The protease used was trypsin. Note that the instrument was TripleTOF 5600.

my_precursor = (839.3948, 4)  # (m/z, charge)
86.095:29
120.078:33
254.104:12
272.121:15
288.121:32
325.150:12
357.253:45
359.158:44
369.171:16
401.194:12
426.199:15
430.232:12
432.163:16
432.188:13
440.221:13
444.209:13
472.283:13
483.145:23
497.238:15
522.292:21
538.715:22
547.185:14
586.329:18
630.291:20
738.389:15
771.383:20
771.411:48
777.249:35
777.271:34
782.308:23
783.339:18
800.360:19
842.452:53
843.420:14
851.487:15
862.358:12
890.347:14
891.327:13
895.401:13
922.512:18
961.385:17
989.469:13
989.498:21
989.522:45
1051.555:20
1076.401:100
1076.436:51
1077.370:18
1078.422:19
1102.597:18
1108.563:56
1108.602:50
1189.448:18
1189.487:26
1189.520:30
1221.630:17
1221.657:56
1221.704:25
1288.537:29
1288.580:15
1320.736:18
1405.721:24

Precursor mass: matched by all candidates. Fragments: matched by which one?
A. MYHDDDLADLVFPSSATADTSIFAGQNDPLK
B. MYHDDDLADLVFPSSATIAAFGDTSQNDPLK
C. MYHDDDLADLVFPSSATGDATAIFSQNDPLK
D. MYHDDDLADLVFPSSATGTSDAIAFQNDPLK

A. A count of matched b and y ions gives 15 for A, 10 for B, 10 for C and 10 for D.

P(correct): 0.99
Interpreted peaks:
86.095	Imm-L/I
288.121	int. TAD
357.253	y3
359.158	int. ATAD
432.163	b3
440.221	int. NDPL
472.283	y4
538.715	b9^2+
586.329	y5
771.411	y7
777.249	b6
842.452	y8
890.347	b7
961.385	b8
989.498	y9
1076.401	b9
1102.597	y10
1189.487	b10
1288.537	b11
1405.721	y13